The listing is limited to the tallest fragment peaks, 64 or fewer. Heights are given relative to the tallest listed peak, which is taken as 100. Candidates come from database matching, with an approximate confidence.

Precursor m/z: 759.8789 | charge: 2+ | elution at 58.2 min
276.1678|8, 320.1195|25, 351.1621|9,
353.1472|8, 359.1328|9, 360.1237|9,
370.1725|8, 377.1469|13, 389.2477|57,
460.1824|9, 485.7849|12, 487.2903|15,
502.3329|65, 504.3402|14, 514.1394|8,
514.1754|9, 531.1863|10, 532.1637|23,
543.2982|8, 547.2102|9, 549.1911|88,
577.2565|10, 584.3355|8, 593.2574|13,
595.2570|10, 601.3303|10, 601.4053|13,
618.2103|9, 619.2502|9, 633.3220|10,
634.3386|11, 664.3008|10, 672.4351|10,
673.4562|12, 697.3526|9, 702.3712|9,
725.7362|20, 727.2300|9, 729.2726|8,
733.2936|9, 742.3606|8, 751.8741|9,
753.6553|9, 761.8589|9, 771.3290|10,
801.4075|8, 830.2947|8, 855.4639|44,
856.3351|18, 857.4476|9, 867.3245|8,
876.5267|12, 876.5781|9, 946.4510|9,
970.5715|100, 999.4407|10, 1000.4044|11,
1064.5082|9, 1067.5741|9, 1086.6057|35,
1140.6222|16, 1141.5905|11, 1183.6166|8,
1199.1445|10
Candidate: DGFNDPNSAVILTR - firm
Measured neutral mass: 1517.743 Da; Stretches of unproven order: G2-F3, P6-S8, T13-R14
Ions assigned: 970.5715 y_9, 549.1911 b_5, 502.3329 y_4, 389.2477 y_3, 320.1195 b_3, 532.1637 b_5-NH3, 601.4053 y_5, 485.7849 y_9++, 1000.4044 b_10-NH3, 672.4351 y_6, 531.1863 b_5-H2O, 1067.5741 y_10-H2O, 702.3712 y_13++, 830.2947 b_8-NH3, 276.1678 y_2, 370.1725 int. PNSA, 543.2982 y_10++

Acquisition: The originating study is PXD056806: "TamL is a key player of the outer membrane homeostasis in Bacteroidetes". Organism(s): Flavobacterium johnsoniae. Experimental condition: medium: CYE medium. The protease here was trypsin. Instrument used: timsTOF Pro.